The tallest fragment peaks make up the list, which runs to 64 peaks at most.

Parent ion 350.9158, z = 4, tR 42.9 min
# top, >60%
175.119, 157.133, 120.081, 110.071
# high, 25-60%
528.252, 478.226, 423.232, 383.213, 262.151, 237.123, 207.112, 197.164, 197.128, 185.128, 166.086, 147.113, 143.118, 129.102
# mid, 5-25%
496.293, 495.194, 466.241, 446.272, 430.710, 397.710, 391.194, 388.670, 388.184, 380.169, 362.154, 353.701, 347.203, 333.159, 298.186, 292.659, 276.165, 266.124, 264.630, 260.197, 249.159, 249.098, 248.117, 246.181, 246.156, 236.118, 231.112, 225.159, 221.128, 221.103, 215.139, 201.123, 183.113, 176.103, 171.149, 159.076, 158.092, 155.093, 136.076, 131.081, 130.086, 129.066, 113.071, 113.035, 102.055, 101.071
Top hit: HQNDLQHHSER, confident, 99%
Modifications: none; Precursor error: -0.0 ppm; Bond coverage: 7 of 10; Taxon: Chlorella vulgaris; Measured neutral mass: 1399.634 Da; Residues whose order the peaks leave open: H1-Q2, L5-Q6, S9-E10
Ion assignments: 175.119: y1, 391.194: y3, 528.252: y4, 264.630: y4^2+, 333.159: y5^2+, 266.124: b2, 380.169: b3, 495.194: b4, 158.092: y1-NH3, 388.184: y6-H2O^2+, 248.117: b2-H2O, 249.098: b2-NH3, 362.154: b3-H2O, 101.071: Imm-Q, 102.055: Imm-E, 110.071: Imm-H

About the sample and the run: Species sampled: Chlorella vulgaris. Experimental condition: material: whole cells; treatment: spark discharge; extract: pellet; time: directly processed. For digestion, trypsin was used. Fragmentation: HCD; instrument: Q Exactive.